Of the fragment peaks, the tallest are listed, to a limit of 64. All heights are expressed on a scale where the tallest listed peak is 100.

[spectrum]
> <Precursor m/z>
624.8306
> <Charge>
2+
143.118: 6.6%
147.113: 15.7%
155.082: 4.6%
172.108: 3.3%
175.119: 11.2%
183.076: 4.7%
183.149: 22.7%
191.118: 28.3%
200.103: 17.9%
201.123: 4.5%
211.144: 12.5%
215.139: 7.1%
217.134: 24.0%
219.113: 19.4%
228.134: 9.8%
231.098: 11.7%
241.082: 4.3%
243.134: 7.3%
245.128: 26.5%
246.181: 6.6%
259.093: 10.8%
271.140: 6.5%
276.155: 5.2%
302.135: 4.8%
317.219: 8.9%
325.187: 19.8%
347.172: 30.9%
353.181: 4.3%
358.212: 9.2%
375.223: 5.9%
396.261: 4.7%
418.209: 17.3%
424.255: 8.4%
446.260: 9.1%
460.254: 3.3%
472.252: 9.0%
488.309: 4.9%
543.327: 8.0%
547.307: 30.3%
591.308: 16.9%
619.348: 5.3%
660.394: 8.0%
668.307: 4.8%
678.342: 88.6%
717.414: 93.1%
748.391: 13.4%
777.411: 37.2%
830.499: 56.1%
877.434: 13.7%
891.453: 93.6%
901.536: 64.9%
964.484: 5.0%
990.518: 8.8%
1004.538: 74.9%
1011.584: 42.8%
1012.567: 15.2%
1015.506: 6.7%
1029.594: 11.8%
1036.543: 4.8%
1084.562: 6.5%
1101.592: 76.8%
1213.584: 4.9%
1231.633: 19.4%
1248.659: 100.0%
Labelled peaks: y1 = 175.119, y5 = 591.308, y6 = 678.342, y7 = 777.411, y8 = 891.453, y9 = 1004.538, y10 = 1101.592, b2 = 245.128, b3 = 358.212, b4 = 472.252, y10-NH3 = 1084.562, a2 = 217.134, parent = 1248.659, int(PLN) = 325.187, int(PLNV) = 424.255
Peptide call: FPLNVSSVTER (confident)
Mods: none
Calculated monoisotopic mass: 1247.6510 Da
Share of listed intensity explained: 46%
Bond coverage: 7 of 10
Organism: Mus musculus
Observed mass: 1247.647 Da
Residues whose order the peaks leave open: S7-E10

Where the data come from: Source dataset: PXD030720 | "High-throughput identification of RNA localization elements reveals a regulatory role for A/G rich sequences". Origin (species): Mus musculus. Sample conditions: material: RNA pull-down eluate from differentiated neuronal cell lysate; extract: desthiobiotinylated RNA affinity purification. Digestion enzyme: trypsin. Which instrument? Q Exactive HF. Peaks come from MaxQuant's processed lists, in which most multiply charged fragments are given as 1+.